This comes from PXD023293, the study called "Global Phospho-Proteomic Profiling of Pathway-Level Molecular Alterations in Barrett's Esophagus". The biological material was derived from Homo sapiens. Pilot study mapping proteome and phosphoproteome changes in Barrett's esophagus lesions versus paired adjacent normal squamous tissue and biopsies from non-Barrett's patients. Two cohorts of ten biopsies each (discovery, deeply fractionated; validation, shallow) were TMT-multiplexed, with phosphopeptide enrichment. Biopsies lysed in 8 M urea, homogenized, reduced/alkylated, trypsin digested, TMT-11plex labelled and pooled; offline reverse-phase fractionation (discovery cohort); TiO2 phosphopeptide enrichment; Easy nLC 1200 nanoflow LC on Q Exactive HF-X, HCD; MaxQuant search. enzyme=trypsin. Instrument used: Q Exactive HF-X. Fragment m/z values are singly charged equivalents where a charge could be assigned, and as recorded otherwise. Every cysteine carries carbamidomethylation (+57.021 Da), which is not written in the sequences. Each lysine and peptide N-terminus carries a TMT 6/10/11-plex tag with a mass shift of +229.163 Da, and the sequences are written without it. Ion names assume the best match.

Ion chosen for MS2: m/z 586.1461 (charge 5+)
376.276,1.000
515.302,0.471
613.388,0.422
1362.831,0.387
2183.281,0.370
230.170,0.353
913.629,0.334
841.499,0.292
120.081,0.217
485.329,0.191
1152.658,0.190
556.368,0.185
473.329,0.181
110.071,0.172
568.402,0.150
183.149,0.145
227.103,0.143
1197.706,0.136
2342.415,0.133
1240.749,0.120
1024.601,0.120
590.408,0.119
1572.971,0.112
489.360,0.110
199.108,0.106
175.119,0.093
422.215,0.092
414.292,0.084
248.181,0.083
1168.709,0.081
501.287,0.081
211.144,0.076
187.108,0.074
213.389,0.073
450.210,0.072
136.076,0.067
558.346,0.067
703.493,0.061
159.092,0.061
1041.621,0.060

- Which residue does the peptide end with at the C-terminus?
  Lysine (K).

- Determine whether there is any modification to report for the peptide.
  No modification to report.

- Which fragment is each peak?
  {"376.276": "y1", "613.388": "b5", "1362.831": "y10", "230.170": "intact tag", "913.629": "y6", "841.499": "b7", "485.329": "b3", "556.368": "b4", "110.071": "immonium H", "183.149": "internal PL-28", "227.103": "internal PE", "590.408": "y3", "1572.971": "y12", "489.360": "y2", "199.108": "internal PT", "414.292": "b2", "211.144": "internal PL", "450.210": "internal PTNH", "703.493": "y4", "1041.621": "b9"}

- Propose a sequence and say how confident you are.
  {"IAAAGLDVTSPEPLPTNHPLLTLK": "very high, 99%"}

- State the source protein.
  Glyoxylate reductase/hydroxypyruvate reductase (GRHPR, Q9UBQ7), residues 263 to 286.

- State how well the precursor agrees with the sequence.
  Theory gives m/z 586.1462; the error is then -0.1 ppm.